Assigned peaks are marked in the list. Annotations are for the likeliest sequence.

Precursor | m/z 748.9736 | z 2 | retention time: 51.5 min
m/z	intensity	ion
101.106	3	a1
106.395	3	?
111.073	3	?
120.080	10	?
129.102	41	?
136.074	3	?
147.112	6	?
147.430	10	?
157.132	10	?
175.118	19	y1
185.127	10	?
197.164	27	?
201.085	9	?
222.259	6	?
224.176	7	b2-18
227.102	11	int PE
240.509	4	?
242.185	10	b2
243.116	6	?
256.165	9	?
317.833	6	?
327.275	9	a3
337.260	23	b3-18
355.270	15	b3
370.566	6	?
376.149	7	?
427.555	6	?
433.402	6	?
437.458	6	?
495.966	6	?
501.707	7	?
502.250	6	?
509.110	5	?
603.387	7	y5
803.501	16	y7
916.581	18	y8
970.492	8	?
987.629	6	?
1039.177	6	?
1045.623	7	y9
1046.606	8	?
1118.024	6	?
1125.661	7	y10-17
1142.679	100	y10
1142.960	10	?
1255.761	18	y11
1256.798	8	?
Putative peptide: KLLPELSLLITTR - very high
Modifications: none
Bonds covered: 7 of 12
Precursor neutral mass: 1495.933 Da

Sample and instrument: Fragmented using HCD. The peptides are synthetic standards.